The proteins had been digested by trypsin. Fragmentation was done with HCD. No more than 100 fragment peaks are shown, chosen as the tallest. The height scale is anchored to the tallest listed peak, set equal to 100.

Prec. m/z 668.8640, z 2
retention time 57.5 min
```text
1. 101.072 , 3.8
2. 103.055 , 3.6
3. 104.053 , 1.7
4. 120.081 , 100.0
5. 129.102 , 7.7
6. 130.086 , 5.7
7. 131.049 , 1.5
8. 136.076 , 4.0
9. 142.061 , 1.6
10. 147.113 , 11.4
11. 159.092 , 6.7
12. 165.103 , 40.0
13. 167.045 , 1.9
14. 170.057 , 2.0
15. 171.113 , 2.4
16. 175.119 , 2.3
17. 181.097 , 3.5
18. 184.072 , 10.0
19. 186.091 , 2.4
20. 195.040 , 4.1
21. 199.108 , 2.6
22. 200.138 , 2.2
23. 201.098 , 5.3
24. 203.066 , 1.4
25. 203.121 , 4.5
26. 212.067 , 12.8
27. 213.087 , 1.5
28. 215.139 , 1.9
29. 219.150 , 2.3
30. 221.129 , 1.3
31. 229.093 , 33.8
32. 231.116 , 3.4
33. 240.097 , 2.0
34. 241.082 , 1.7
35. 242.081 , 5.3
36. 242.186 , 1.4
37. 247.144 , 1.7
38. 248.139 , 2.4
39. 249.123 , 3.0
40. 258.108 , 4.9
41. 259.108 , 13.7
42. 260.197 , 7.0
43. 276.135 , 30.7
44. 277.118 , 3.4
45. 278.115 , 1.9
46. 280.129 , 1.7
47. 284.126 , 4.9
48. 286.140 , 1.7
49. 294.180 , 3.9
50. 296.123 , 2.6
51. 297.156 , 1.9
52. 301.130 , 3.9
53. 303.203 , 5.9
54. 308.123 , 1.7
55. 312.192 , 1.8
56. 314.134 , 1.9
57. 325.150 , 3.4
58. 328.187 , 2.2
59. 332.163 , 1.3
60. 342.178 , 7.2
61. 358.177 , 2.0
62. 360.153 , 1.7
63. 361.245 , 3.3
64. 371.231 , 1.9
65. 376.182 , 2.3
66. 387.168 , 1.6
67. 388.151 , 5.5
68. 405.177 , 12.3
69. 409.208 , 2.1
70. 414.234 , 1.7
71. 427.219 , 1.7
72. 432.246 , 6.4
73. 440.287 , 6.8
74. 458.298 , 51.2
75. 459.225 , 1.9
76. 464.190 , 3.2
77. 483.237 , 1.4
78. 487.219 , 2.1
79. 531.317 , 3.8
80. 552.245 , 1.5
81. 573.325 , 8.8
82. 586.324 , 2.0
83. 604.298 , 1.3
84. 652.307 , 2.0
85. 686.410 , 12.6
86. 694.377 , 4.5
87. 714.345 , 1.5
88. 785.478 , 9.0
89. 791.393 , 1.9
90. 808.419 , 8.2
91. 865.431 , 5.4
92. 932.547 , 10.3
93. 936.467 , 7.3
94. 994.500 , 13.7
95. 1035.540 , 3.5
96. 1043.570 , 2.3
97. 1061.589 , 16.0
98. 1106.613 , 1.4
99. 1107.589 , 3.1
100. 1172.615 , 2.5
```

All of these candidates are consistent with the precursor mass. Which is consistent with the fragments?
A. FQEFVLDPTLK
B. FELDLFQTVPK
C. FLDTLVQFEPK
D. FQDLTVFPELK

A fits best. Looking at matched b and y ions, we get 12 for A, 3 for B, 2 for C and 4 for D.

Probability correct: 99%
Peak annotations: 101.072 [imm(Q)], 120.081 [imm(F)], 129.102 [y1-18], 130.086 [y1-17], 147.113 [y1], 171.113 [int(PT-28)], 181.097 [int(PT-18)], 199.108 [int(PT)], 213.087 [int(DP)], 215.139 [int(TL)], 219.150 [int(FV-28)], 240.097 [int(QE-18)], 242.186 [y2-18], 247.144 [int(FV)], 248.139 [a2], 249.123 [int(EF-28)], 258.108 [int(QE)], 259.108 [b2-17], 260.197 [y2], 276.135 [b2], 277.118 [int(EF)], 294.180 [int(PTL-18)], 296.123 [int(DPT-18)], 312.192 [int(PTL)], 314.134 [int(DPT)], 328.187 [int(VLD)], 361.245 [y3], 387.168 [b3-18], 388.151 [b3-17], 405.177 [b3], 427.219 [int(LDPT)], 440.287 [y4-18], 458.298 [y4], 552.245 [b4], 573.325 [y5], 586.324 [y10-18(2+)], 686.410 [y6], 785.478 [y7], 932.547 [y8], 1043.570 [y9-18], 1061.589 [y9]